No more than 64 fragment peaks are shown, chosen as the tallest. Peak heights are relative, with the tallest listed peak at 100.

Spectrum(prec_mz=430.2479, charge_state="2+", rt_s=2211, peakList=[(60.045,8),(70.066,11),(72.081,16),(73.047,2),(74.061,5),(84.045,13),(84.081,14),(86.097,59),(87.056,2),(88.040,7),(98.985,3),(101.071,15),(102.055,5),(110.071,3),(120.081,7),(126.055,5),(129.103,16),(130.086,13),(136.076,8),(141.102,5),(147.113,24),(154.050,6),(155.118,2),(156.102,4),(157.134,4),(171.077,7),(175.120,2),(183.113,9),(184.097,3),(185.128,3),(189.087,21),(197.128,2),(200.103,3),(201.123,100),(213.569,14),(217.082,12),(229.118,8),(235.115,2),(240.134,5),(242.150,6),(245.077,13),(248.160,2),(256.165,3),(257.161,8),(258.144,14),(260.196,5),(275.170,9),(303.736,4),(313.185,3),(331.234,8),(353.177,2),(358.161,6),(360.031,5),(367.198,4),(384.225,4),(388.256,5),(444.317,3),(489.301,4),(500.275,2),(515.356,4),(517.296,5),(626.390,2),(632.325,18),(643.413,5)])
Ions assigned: 60.045 (a(1)), 84.045 (imm. E-H2O), 84.081 (imm. K-NH3), 86.097 (imm. L/I), 101.071 (imm. Q), 102.055 (imm. E), 129.103 (y(1)-H2O), 130.086 (y(1)-NH3), 147.113 (y(1)), 189.087 (a(2)), 217.082 (b(2)), 256.165 (int AIA), 260.196 (y(2)), 313.185 (int QAI), 331.234 (y(3)), 384.225 (int QAIA), 444.317 (y(4)), 515.356 (y(5)), 626.390 (y(6)-NH3), 643.413 (y(6))
Top hit: SEQAIAIK
Confidence in the match: very strong, 99%
Other contenders: none close
Mods: none | Monoisotopic mass: 858.4811 Da | Mass error: +0.2 ppm | Share of listed intensity explained: 40% | Protein: Large ribosomal subunit protein uL10 (rplJ, A0A3F3HHF4) | Measured neutral mass: 858.481 Da | Residues whose order the peaks leave open: S1-E2

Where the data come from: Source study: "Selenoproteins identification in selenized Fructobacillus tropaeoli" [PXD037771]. Sample from Fructobacillus tropaeoli. Recorded for this sample: strain: CRL 2034; material: cell-free extract; medium: MRSf; time: 24 h growth; extract: size-exclusion chromatography selenium peak fraction, trypsin digest. Peptides were produced with trypsin as the protease. The fragmentation method was HCD, and the measurements were made on Q Exactive HF.